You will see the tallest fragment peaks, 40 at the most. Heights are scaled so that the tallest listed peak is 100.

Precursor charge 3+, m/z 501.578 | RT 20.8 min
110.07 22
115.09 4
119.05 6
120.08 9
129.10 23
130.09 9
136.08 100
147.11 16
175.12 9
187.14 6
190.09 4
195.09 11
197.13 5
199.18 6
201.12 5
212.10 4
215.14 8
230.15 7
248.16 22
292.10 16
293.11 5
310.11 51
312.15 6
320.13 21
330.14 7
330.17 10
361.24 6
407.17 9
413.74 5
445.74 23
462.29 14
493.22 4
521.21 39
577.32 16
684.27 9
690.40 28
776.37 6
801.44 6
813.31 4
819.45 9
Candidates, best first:
1. HGDPNYELDTLTK, secure, 99%
Elemental formula: C65H99N17O24
Explained intensity: 82%
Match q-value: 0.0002
Order taken from the database: H1-G2
Matched peaks: imm. H (110.07), y1-H2O (129.10), y1-NH3 (130.09), imm. Y (136.08), y1 (147.11), internal-TL-CO (187.14), b2 (195.09), internal-TL-H2O (197.13), internal-PN (212.10), internal-TL (215.14), y2-H2O (230.15), y2 (248.16), b3-H2O (292.10), internal-YE (293.11), b3 (310.11), internal-LDT-H2O (312.15), internal-LDT (330.17), y3 (361.24), b4 (407.17), y4 (462.29), a5 (493.22), b5 (521.21), y5 (577.32), b6 (684.27), y6 (690.40), y7-H2O (801.44), b7 (813.31), y7 (819.45)

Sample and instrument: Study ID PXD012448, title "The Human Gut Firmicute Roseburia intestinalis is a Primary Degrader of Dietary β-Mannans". The sample derives from Roseburia intestinalis L1-82. The sample: strain: L1-82; genome: PRJNA30005; medium: YCFA with 0.5% acetylated galactoglucomannan; time: mid-exponential phase. Proteins were proteolysed with trypsin. Instrument: Q Exactive; fragmentation: HCD.